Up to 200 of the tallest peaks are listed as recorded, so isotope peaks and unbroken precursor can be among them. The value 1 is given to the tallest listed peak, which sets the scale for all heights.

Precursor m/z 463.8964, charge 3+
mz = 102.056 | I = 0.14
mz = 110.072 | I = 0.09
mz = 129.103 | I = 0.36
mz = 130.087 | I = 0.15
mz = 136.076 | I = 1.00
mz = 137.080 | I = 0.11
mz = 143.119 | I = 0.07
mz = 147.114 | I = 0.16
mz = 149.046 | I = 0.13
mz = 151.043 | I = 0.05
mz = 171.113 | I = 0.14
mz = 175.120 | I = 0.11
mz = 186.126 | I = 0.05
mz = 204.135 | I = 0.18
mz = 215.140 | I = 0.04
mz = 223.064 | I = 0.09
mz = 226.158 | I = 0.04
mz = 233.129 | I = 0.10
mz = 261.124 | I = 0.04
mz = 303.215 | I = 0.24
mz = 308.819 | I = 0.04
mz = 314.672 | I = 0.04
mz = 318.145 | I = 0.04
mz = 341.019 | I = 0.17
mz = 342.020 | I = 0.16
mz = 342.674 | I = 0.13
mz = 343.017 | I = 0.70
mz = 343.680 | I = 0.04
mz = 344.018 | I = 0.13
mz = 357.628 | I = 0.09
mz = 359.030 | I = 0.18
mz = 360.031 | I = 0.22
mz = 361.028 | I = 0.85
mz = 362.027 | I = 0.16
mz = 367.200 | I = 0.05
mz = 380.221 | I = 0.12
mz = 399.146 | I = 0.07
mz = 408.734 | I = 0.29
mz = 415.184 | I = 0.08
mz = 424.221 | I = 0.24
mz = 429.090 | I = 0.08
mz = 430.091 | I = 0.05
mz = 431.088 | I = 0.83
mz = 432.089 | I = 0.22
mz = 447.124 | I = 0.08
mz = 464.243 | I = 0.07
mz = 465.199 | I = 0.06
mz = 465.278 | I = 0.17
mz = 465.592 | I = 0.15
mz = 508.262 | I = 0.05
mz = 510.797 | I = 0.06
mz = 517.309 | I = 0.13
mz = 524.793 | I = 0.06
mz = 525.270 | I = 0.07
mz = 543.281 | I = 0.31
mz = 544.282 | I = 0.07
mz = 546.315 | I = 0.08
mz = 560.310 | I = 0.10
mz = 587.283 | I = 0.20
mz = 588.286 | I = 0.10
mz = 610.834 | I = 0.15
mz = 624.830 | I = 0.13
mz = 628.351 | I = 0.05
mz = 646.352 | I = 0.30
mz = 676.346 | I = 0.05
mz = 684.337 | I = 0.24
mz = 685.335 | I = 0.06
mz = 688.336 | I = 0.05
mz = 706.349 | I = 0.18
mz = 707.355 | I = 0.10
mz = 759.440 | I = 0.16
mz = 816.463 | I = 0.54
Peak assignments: 147.114 y1, 204.135 y2, 367.200 y3, 424.221 y4, 587.283 y5, 684.337 y6, 342.674 y6^2, 226.158 b2, 543.281 b5, 706.349 b6, 129.103 y1-H2O, 130.087 y1-NH3, 186.126 y2-H2O, 525.270 b5-H2O, 688.336 b6-H2O, 318.145 internal-PYG, 415.184 internal-PTSE, 102.056 imm E, 136.076 imm Y, 137.080 imm Y iso1, 544.282 b5 iso1, 588.286 y5 iso1, 685.335 y6 iso1, 707.355 b6 iso1
Possible identities:
#1 KPTSEYPYGYGK	confident
Precursor error: +4.4 ppm; Cleavages seen: 8 of 11; Organism: Saccharomyces cerevisiae; Observed mass: 1388.667 Da; Residues the ladder does not order: K1-P2, T3-E5

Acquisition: The sample was prepared from Saccharomyces cerevisiae. The sample: material: mitochondria; genotype: wild type; method: Orbitrap Exploris 480, DDA positive mode. Proteolysis was carried out with trypsin. MS/MS fragmentation: HCD.